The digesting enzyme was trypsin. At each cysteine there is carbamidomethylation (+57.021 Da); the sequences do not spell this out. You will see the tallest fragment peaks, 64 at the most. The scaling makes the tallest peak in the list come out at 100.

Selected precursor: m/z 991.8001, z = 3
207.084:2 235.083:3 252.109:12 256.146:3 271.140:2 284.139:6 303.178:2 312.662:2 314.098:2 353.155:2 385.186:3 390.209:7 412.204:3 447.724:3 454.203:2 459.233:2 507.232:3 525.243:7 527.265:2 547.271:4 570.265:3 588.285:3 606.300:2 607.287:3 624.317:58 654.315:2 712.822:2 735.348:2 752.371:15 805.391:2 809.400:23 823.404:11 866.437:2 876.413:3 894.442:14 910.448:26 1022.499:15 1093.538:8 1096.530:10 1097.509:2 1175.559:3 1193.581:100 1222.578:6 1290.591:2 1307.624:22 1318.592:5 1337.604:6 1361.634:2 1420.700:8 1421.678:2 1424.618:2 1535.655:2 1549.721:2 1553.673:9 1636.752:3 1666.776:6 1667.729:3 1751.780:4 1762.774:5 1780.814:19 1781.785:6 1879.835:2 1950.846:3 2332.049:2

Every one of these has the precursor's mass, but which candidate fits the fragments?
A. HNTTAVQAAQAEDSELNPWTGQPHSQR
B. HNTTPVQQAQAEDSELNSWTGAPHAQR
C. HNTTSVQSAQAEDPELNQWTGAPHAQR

The answer is HNTTAVQAAQAEDSELNPWTGQPHSQR, option A. Matched b and y ions: 37 for A, 7 for B and 6 for C.

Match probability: 99%
Fragment ions: {"b2-17": 235.083, "b2": 252.109, "internal PW-28": 256.146, "internal QAA": 271.140, "internal PW": 284.139, "y2": 303.178, "b6(2+)": 312.662, "b3": 353.155, "internal PWT": 385.186, "y3": 390.209, "b8(2+)": 412.204, "b9(2+)": 447.724, "b4": 454.203, "b5-18": 507.232, "b5": 525.243, "y4": 527.265, "b11(2+)": 547.271, "internal PWTGQ": 570.265, "y10-18(2+)": 588.285, "b6-18": 606.300, "b6-17": 607.287, "b6": 624.317, "y11(2+)": 654.315, "b14(2+)": 712.822, "b7-17": 735.348, "b7": 752.371, "b8-18": 805.391, "y7": 809.400, "b8": 823.404, "y15(2+)": 876.413, "b9": 894.442, "y8": 910.448, "b10": 1022.499, "b11": 1093.538, "y9": 1096.530, "b22(2+)": 1175.559, "y10": 1193.581, "b12": 1222.578, "y11-17": 1290.591, "y11": 1307.624, "b13": 1337.604, "y25(2+)": 1361.634, "y12": 1420.700, "b14": 1424.618, "b15-18": 1535.655, "y13": 1549.721, "b15": 1553.673, "y14": 1636.752, "b16": 1666.776, "y15": 1751.780, "b17-18": 1762.774, "b17": 1780.814, "b22-18": 2332.049}